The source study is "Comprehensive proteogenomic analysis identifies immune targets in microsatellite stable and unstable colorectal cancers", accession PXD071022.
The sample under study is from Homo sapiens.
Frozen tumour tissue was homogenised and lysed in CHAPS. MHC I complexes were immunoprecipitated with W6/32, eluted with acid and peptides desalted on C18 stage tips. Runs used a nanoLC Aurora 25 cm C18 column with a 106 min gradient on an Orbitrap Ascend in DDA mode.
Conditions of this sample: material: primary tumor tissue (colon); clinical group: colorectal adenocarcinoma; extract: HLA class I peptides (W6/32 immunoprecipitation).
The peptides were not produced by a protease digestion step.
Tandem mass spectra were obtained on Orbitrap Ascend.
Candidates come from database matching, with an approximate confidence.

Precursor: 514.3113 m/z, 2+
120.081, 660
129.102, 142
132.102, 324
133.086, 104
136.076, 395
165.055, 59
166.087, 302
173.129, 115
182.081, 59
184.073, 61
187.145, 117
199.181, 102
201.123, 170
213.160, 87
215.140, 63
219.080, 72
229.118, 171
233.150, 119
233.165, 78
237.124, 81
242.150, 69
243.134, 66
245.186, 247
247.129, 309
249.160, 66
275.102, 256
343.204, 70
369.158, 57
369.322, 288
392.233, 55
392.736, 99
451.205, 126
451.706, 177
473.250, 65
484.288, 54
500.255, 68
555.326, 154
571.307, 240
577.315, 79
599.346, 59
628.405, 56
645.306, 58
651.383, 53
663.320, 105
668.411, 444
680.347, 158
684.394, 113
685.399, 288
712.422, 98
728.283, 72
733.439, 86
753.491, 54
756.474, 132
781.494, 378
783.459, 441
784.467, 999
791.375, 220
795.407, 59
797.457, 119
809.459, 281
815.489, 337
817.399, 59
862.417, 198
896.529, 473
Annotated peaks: 132.10 -> y1 +L, 247.13 -> y2 +D, 484.29 -> b4, 555.33 -> b5 +A, 668.41 -> b6 +L, 781.49 -> b7 +L, 896.53 -> b8 +D, 229.12 -> y2-H2O, 651.38 -> b6-NH3
Candidates:
  KLNQALLDL [99%]
Mods: none
Molecular formula: C46H82N12O14
Mass error: +0.7 ppm
Explained intensity: 21%
Measured neutral mass: 1026.608 Da
Order taken from the database: K1-Q4